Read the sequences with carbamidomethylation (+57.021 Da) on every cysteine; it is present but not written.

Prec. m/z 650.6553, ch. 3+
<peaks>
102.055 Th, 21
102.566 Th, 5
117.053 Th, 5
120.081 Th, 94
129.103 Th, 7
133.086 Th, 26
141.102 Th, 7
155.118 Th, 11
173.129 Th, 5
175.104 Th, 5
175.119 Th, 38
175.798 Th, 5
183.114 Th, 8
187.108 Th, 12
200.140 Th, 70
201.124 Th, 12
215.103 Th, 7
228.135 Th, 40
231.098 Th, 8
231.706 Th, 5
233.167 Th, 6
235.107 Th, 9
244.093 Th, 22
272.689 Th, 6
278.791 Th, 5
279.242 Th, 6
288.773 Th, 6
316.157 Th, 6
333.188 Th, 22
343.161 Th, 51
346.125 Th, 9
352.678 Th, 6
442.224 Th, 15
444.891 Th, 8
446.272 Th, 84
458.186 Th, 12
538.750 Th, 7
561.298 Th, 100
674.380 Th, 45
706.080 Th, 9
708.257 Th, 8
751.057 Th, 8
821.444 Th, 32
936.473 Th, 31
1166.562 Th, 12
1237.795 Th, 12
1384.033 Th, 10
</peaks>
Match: NIDVQDVTEDFIDISAR
Posterior probability: 0.99
Modifications: none
Chemical formula: C83H132N22O32
Monoisotopic mass: 1948.9378 Da
From protein: DUF4349 domain-containing protein (FUT82_05665, A0A0B7GXD1)
Location: 151-167
Stretches of unproven order: N1-I2, Q5-V7, T8-E9, S15-A16
Fragment annotation:
561.298  y5
120.081  F immonium
446.272  y4
200.140  a2
343.161  b3
674.380  y6
228.135  b2
175.119  y1
821.444  y7
936.473  y8
244.093  int QD
333.188  y3
102.055  E immonium
442.224  b4
201.124  int VT
187.108  int DV-28
458.186  int DVQD
1166.562  y10
346.125  int TED
183.114  int VT-18
231.098  int TE
215.103  int DV
316.157  y3-17
173.129  int VT-28

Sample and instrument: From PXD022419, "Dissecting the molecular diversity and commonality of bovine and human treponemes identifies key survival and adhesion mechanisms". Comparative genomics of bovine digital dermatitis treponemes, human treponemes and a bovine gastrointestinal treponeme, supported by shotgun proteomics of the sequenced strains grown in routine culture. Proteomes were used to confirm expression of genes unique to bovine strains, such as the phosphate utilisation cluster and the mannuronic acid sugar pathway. Recorded for this sample: material: cell pellet. Digestion: trypsin. Mass spectrometer: Q Exactive.